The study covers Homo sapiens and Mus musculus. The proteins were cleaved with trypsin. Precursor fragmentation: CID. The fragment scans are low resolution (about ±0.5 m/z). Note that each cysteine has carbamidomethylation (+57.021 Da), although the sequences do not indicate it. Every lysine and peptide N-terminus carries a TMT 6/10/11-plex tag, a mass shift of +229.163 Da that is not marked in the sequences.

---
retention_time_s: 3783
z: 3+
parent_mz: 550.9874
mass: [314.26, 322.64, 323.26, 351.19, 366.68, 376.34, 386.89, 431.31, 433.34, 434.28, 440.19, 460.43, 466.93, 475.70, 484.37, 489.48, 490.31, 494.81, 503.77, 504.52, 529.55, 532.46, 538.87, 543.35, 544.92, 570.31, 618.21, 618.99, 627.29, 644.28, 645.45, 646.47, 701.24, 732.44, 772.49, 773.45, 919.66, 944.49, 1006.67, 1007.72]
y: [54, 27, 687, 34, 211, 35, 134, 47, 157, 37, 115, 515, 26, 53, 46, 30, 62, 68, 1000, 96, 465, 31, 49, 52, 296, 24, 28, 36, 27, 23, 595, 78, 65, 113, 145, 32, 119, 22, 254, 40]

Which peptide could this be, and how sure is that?
SLSALAFSPDGK, 99%

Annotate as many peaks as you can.
376.34 -> y1, 433.34 -> y2, 645.45 -> y4, 323.26 -> y4²⁺, 732.44 -> y5, 366.68 -> y5²⁺, 440.19 -> y6²⁺, 475.70 -> y7²⁺, 532.46 -> y8²⁺, 772.49 -> b6, 386.89 -> b6²⁺, 919.66 -> b7, 460.43 -> b7²⁺, 1006.67 -> b8, 503.77 -> b8²⁺, 431.31 -> y6-H2O²⁺, 570.31 -> b4-H2O, 494.81 -> b8-H2O²⁺, 543.35 -> b9-H2O²⁺, 434.28 -> y2+i, 646.47 -> y4+i, 773.45 -> b6+i, 1007.72 -> b8+i

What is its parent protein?
WD repeat-containing protein 62 (WDR62, O43379, Homo sapiens), residues 113 to 124; the same sequence is also encoded elsewhere (other genes: 1).